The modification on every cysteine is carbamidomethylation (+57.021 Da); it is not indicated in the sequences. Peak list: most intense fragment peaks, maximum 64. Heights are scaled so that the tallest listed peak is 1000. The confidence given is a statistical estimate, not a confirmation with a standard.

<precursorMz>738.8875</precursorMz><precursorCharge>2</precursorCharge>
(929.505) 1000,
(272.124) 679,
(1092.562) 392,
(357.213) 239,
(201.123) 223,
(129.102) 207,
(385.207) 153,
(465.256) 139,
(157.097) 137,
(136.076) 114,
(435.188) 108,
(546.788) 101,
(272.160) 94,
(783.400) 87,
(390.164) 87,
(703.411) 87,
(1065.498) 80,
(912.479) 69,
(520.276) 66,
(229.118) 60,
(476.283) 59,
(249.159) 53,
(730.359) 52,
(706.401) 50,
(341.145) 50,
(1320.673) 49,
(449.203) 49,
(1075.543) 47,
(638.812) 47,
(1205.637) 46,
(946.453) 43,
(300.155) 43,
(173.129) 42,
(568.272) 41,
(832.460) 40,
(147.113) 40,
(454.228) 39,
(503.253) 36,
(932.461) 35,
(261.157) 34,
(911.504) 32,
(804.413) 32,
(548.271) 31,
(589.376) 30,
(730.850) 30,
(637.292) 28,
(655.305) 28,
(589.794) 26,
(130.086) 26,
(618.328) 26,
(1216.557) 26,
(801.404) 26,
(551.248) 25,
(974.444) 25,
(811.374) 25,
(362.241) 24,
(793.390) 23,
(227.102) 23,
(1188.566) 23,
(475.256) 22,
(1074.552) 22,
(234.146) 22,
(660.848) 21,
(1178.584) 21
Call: GVDIYPENLNSKK
ID confidence: 0.99
Elemental formula: C65H105N17O22; Calculated monoisotopic mass: 1475.7620 Da; Intensity explained: 79%; Measured neutral mass: 1475.760 Da
Ion assignments: 129.10 a2, 130.09 y1-NH3, 136.08 imm. Y, 147.11 y1, 157.10 b2, 201.12 int. DI-CO, 227.10 int. PE, 229.12 int. DI, 272.12 b3, 341.15 int. PEN, 357.21 a4, 362.24 y3, 385.21 b4, 390.16 int. YPE, 454.23 int. PENL, 465.26 y8^2, 476.28 y4, 503.25 int. IYPE, 520.28 a5, 546.79 y9^2, 548.27 b5, 568.27 int. PENLN, 589.38 y5, 655.31 int. PENLNS, 660.85 y11^2, 703.41 y6, 832.46 y7, 911.50 y8-H2O, 912.48 y8-NH3, 929.51 y8, 1074.55 y9-H2O, 1075.54 y9-NH3, 1092.56 y9, 1205.64 y10, 1320.67 y11

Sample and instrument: Sample conditions: run type: standard. MS2 fragmentation method: HCD. Sample: chemically synthesised peptides.